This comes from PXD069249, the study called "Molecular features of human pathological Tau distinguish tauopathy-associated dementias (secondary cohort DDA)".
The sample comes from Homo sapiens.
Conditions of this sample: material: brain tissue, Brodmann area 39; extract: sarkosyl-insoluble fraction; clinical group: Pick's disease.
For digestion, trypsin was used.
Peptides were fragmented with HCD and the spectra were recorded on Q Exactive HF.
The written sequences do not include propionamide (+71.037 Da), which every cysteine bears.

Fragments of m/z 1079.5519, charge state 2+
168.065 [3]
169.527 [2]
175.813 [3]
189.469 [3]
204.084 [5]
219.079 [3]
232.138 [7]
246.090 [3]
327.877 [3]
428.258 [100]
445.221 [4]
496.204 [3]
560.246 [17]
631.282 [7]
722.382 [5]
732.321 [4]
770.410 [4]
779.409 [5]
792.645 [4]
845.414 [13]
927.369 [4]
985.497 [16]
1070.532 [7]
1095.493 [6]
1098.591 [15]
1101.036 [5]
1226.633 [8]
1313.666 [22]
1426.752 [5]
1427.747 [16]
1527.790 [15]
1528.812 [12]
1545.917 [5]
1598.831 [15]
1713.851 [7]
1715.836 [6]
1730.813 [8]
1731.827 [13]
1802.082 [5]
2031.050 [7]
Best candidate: KACADATLSQITNNIDPVGR
Assignment confidence: very high
Theoretical neutral mass: 2157.0848 Da
Precursor mass error: +2.1 ppm
Bond coverage: 11 of 19
Species: Homo sapiens
Observed mass: 2157.089 Da
Fragment ions:
168.065 [3] = n/a
169.527 [2] = n/a
175.813 [3] = n/a
189.469 [3] = n/a
204.084 [5] = n/a
219.079 [3] = n/a
232.138 [7] = y2
246.090 [3] = internal AC
327.877 [3] = n/a
428.258 [100] = y4
445.221 [4] = b4
496.204 [3] = n/a
560.246 [17] = b5
631.282 [7] = b6
722.382 [5] = n/a
732.321 [4] = b7
770.410 [4] = y7
779.409 [5] = n/a
792.645 [4] = n/a
845.414 [13] = b8
927.369 [4] = n/a
985.497 [16] = y9
1070.532 [7] = precursor-H2O 2+
1095.493 [6] = n/a
1098.591 [15] = y10
1101.036 [5] = n/a
1226.633 [8] = y11
1313.666 [22] = y12
1426.752 [5] = y13
1427.747 [16] = n/a
1527.790 [15] = y14
1528.812 [12] = n/a
1545.917 [5] = n/a
1598.831 [15] = y15
1713.851 [7] = y16
1715.836 [6] = n/a
1730.813 [8] = b16
1731.827 [13] = b16 isotope
1802.082 [5] = n/a
2031.050 [7] = n/a